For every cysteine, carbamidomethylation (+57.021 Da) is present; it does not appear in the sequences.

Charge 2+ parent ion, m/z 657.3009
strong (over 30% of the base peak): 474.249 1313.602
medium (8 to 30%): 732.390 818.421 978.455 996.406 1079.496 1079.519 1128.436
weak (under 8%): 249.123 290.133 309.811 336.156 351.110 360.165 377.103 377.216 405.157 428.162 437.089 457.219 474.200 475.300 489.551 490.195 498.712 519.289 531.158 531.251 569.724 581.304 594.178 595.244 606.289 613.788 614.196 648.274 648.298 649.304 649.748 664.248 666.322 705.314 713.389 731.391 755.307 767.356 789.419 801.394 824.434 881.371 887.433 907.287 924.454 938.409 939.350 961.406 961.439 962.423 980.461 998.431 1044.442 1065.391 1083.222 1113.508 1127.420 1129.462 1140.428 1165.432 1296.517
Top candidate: SFTCSEKPMAR
Confidence: secure, 99%
Alternative assignments: none found
Mods: only the fixed ones; Theoretical neutral mass: 1312.5904 Da; Intensity explained: 54%; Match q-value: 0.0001; Protein: Rho guanine nucleotide exchange factor 17 (ARHGEF17, Q96PE2); Species: Homo sapiens; Order not fixed by the main ion series: E6-K7, P8-R11
Assigned peaks: 336.156 -> b3; 360.165 -> y3-NH3; 457.219 -> y4-NH3; 474.249 -> y4; 531.251 -> y9-H2O 2+; 613.788 -> y10 2+; 648.298 -> prec-H2O 2+; 713.389 -> y6-H2O; 731.391 -> y6; 801.394 -> y7-NH3; 818.421 -> y7; 961.439 -> y8-NH3; 978.455 -> y8; 1079.496 -> y9; 1313.602 -> prec

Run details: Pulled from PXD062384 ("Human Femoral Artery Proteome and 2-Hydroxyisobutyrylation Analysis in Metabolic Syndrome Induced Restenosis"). Species of origin: Homo sapiens. Digestion: trypsin. The spectra were recorded on timsTOF Pro. Processing: isotope clusters collapsed and converted to charge 1; other peaks left as measured.